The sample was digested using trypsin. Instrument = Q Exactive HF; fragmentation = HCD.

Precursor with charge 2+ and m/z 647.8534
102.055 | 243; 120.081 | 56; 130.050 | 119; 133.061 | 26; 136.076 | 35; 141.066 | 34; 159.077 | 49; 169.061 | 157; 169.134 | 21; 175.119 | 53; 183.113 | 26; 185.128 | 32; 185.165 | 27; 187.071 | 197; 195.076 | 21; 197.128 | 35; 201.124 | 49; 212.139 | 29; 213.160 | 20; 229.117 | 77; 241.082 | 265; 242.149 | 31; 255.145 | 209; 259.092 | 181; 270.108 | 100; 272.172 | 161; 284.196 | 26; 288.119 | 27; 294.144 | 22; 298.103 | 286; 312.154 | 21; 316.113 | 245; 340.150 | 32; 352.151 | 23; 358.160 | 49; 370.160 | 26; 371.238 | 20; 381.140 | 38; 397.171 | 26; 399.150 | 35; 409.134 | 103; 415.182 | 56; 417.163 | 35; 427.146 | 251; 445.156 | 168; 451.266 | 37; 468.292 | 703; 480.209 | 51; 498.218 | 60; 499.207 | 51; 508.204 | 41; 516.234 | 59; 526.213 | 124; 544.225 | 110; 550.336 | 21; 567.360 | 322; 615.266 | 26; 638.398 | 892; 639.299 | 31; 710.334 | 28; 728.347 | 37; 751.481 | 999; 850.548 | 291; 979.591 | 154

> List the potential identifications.
EGEEVIAVPVPR
Match confidence: high, 99%

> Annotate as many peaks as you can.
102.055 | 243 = a(1); 120.081 | 56 = ?; 130.050 | 119 = ?; 133.061 | 26 = ?; 136.076 | 35 = ?; 141.066 | 34 = ?; 159.077 | 49 = a(2); 169.061 | 157 = b(2)-18; 169.134 | 21 = internal-VP-28; 175.119 | 53 = y(1); 183.113 | 26 = ?; 185.128 | 32 = internal-IA; 185.165 | 27 = internal-VI-28; 187.071 | 197 = b(2); 195.076 | 21 = ?; 197.128 | 35 = internal-VP; 201.124 | 49 = internal-EV-28; 212.139 | 29 = ?; 213.160 | 20 = internal-VI; 229.117 | 77 = internal-EV; 241.082 | 265 = internal-EE-18; 242.149 | 31 = ?; 255.145 | 209 = y(2)-17; 259.092 | 181 = internal-EE; 270.108 | 100 = ?; 272.172 | 161 = y(2); 284.196 | 26 = internal-VIA; 288.119 | 27 = a(3); 294.144 | 22 = ?; 298.103 | 286 = b(3)-18; 312.154 | 21 = ?; 316.113 | 245 = b(3); 340.150 | 32 = internal-EEV-18; 352.151 | 23 = ?; 358.160 | 49 = internal-EEV; 370.160 | 26 = ?; 371.238 | 20 = y(3); 381.140 | 38 = ?; 397.171 | 26 = ?; 399.150 | 35 = ?; 409.134 | 103 = ?; 415.182 | 56 = internal-GEEV; 417.163 | 35 = a(4); 427.146 | 251 = b(4)-18; 445.156 | 168 = b(4); 451.266 | 37 = y(4)-17; 468.292 | 703 = y(4); 480.209 | 51 = ?; 498.218 | 60 = ?; 499.207 | 51 = ?; 508.204 | 41 = ?; 516.234 | 59 = ?; 526.213 | 124 = b(5)-18; 544.225 | 110 = b(5); 550.336 | 21 = y(5)-17; 567.360 | 322 = y(5); 615.266 | 26 = ?; 638.398 | 892 = y(6); 639.299 | 31 = b(6)-18; 710.334 | 28 = b(7)-18; 728.347 | 37 = b(7); 751.481 | 999 = y(7); 850.548 | 291 = y(8); 979.591 | 154 = y(9)

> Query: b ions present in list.
b2, b3, b4, b5 and b7.

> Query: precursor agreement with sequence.
Expected m/z 647.8537; deviation -0.5 ppm.

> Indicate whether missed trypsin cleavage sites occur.
There are none.

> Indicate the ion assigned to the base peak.
The m/z 751.481 peak is y(7), meaning the last 7 residues (IAVPVPR), charge 1+.